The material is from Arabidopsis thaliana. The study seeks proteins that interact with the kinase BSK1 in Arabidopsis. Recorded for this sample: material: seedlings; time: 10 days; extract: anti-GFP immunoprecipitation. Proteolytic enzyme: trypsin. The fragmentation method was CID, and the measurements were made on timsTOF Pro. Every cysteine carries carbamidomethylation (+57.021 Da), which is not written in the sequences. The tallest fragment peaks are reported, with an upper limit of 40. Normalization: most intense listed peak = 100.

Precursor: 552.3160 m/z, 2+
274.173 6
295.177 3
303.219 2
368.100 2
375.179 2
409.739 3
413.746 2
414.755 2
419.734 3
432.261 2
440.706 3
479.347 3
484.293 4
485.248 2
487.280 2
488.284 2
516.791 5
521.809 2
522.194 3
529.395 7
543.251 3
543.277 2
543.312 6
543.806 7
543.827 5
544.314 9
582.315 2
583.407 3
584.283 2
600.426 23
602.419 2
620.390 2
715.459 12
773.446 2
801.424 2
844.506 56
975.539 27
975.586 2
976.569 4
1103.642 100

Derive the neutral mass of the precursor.
With 1.00728 as the proton mass, (m/z − 1.00728) × 2 = 1102.617 Da.

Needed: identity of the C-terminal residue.
That is arginine (R).

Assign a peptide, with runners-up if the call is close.
1) KMEDALIKR - high

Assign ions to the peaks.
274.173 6 none
295.177 3 none
303.219 2 y2
368.100 2 none
375.179 2 none
409.739 3 none
413.746 2 y7-H2O²⁺
414.755 2 none
419.734 3 none
432.261 2 none
440.706 3 none
479.347 3 none
484.293 4 none
485.248 2 none
487.280 2 none
488.284 2 none
516.791 5 none
521.809 2 none
522.194 3 none
529.395 7 y4
543.251 3 none
543.277 2 none
543.312 6 p-H2O²⁺
543.806 7 p-NH3²⁺
543.827 5 none
544.314 9 none
582.315 2 none
583.407 3 y5-NH3
584.283 2 none
600.426 23 y5
602.419 2 none
620.390 2 none
715.459 12 y6
773.446 2 none
801.424 2 b7
844.506 56 y7
975.539 27 y8
975.586 2 none
976.569 4 none
1103.642 100 p

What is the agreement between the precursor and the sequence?
+0.5 ppm, based on a calculated m/z of 552.3157.

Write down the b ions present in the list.
b7.